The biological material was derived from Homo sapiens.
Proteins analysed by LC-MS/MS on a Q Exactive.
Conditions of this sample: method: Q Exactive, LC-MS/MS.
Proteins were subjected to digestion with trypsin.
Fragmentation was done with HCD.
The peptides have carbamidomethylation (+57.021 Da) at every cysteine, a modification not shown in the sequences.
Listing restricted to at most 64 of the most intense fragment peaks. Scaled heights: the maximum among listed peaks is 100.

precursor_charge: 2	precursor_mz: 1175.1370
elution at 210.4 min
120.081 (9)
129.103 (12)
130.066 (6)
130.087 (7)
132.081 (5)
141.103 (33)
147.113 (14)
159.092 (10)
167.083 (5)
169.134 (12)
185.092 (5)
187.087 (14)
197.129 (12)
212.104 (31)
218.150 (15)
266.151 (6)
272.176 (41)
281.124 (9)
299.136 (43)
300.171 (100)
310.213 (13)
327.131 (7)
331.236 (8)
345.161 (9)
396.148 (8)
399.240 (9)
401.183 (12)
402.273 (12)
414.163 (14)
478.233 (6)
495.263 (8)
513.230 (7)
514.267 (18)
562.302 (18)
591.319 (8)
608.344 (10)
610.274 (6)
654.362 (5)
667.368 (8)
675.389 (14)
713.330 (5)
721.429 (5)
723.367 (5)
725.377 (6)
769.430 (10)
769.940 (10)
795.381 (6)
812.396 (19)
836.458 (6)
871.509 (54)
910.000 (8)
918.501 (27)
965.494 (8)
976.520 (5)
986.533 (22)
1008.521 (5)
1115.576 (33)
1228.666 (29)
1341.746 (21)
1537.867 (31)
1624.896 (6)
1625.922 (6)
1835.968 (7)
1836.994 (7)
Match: LWVDPNSPVLLEDPVLCALAK
Reliability: very strong
Close rivals: n/a
Elemental formula: C108H173N25O31S; Theoretical neutral mass: 2348.2450 Da; Mass error: +6.1 ppm; Share of listed intensity explained: 78%; Cleavages seen: 16 of 20; Protein: Aldo-keto reductase family 1 member C4 (AKR1C4, P17516); Position in protein: 226-246; Organism: Homo sapiens; Neutral mass: 2348.259 Da; Residues the ladder does not order: L1-W2, P5-N6, P8-V9, P14-V15
Assignments: b2 = 300.171, y8 = 871.509, internal PNS = 299.136, a2 = 272.176, y10 = 1115.576, internal PN = 212.104, y14 = 1537.867, y11 = 1228.666, y17++ = 918.501, y9 = 986.533, y12 = 1341.746, b7 = 812.396, y5 = 562.302, b4 = 514.267, y2 = 218.150, y6 = 675.389, internal DPNS = 414.163, y1 = 147.113, internal PVL = 310.213, y4 = 402.273, internal PV = 197.129, internal WVD = 401.183, y1-H2O = 129.103, internal PV-CO = 169.134, internal PNSPVL = 608.344, y14++ = 769.430, imm. W = 159.092, internal PNS-H2O = 281.124, b3 = 399.240, internal LCA = 345.161, internal PVLLED = 667.368, y3 = 331.236, internal DPN = 327.131, y1-NH3 = 130.087, y15 = 1624.896, internal SP-H2O = 167.083, b9 = 1008.521, internal PVLCAL = 654.362, internal SP = 185.092